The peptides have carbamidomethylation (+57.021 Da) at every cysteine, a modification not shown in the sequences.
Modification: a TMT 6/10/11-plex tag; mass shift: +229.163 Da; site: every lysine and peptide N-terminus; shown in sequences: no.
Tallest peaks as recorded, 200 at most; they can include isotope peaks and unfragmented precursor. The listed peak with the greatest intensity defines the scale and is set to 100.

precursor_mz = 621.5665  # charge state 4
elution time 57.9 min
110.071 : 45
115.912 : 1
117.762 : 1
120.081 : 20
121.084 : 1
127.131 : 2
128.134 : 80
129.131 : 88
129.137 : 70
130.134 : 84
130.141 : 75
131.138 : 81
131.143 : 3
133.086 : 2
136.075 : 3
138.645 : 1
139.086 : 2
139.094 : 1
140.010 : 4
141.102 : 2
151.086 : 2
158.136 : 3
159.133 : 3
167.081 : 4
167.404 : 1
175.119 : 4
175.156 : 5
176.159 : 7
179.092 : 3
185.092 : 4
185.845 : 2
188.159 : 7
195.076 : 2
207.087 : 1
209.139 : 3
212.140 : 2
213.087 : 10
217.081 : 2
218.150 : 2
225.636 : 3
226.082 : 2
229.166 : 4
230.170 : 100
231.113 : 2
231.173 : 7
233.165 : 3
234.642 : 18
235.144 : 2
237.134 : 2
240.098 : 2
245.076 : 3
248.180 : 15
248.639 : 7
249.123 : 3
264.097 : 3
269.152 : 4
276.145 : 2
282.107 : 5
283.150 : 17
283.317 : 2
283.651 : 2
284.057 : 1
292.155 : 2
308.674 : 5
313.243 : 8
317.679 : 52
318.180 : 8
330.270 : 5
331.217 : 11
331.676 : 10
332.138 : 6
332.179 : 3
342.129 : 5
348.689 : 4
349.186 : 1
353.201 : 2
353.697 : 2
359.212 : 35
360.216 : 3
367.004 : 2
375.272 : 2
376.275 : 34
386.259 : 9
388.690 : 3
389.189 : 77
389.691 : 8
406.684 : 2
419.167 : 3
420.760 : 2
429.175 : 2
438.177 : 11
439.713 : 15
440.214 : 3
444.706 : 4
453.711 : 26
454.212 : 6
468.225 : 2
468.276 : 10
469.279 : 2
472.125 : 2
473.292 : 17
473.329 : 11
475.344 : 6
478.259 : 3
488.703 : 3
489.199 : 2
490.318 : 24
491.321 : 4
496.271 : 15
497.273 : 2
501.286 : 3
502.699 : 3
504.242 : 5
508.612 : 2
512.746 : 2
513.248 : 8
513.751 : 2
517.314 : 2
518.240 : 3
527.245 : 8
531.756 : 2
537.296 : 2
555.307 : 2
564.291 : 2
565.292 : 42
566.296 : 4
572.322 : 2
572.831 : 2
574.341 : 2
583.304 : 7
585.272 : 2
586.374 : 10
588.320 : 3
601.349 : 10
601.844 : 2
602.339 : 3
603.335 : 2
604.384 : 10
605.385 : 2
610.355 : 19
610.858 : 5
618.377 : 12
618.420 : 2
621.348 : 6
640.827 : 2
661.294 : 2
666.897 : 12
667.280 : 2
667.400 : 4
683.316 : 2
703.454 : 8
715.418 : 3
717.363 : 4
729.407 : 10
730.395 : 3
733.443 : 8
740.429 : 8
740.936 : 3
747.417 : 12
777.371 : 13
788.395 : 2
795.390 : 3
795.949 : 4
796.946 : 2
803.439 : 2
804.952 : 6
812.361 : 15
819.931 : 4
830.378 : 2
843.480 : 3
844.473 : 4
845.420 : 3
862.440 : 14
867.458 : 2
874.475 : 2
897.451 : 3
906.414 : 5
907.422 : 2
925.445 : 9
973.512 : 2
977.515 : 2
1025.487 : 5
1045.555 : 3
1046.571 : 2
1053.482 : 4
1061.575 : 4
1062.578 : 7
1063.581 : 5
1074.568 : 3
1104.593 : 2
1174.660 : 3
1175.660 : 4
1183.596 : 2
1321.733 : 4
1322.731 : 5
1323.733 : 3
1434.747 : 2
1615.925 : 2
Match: EHS(+79.97)PDEFIKDEQNK
Estimated confidence: 0.99
Chemical formula: C97[13C]12H171N23[15N]3O37P | Theoretical neutral mass: 2482.2350 Da | Precursor mass error: +0.8 ppm | Bonds covered: 12 of 13 | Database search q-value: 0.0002 | Protein match: N-myc-interactor (NMI, Q13287) | Position in protein: 14-27 | Species: Homo sapiens | Observed mass: 2482.237 Da | Order not fixed by the main ion series: P4-D5
Annotation: 230.170 is tag ion | 129.131 is reporter ion | 130.134 is reporter ion | 131.138 is reporter ion | 128.134 is reporter ion | 389.189 is b5-H3PO4 2+ | 130.141 is reporter ion | 129.137 is reporter ion | 110.071 is H immonium | 565.292 is b3-H3PO4 | 359.212 is b1 | 376.275 is y1 | 453.711 is b6-H3PO4 2+ | 490.318 is y2 | 120.081 is F immonium | 610.355 is y6 2+ | 473.292 is y2-NH3 | 283.150 is b3-H3PO4 2+ | 496.271 is b2 | 862.440 is y5 | 777.371 is b5-H3PO4 | 618.377 is y3 | 666.897 is y7 2+ | 747.417 is y4 | 331.217 is a1 | 438.177 is b5 2+ | 586.374 is internal IKD | 601.349 is y3-NH3 | 729.407 is y4-H2O | 331.676 is b4-H3PO4 2+ | 213.087 is internal PD | 468.276 is a2 | 740.429 is y8 2+ | 733.443 is internal FIKD | 527.245 is b7-H3PO4 2+ | 389.691 is b5-H3PO4 2+ iso1 | 248.639 is b2 2+ | 231.173 is tag ion iso1 | 804.952 is y9 2+ | 332.138 is b3 2+ | 454.212 is b6-H3PO4 2+ iso1 | 342.129 is internal PDE | 906.414 is b6-H3PO4 | 610.858 is y6 2+ iso1 | 667.400 is y7 2+ iso1 | 185.092 is internal PD-CO | 819.931 is b10-H3PO4 2+ | 1053.482 is b7-H3PO4 | 491.321 is y2 iso1 | 795.949 is y9-H2O 2+ | 566.296 is b3-H3PO4 iso1 | 715.418 is internal IKDE | 740.936 is y8 2+ iso1 | 131.143 is reporter ion | 730.395 is y4-NH3 | 845.420 is y5-NH3 | 478.259 is b2-H2O | 245.076 is internal DE | 502.699 is b6 2+ | 332.179 is b4-H3PO4 2+ iso1 | 360.216 is b1 iso1 | 489.199 is internal PDEF | 907.422 is b6-H3PO4 iso1 | 429.175 is b5-H2O 2+ | 618.420 is internal FIK | 283.651 is b3-H3PO4 2+ iso1 | 127.131 is reporter ion | 469.279 is a2 iso1 | 497.273 is b2 iso1 | 217.081 is internal DE-CO | 121.084 is F immonium iso1

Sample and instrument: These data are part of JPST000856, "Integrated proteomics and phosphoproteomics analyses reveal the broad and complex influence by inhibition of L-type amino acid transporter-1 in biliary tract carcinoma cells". Organism: Homo sapiens. Experimental condition: strain: KKU-213; material: biliary tract cancer cells; extract: IMAC phosphopeptide enrichment. Proteins were cut into peptides with trypsin. Analysis was carried out on Q Exactive.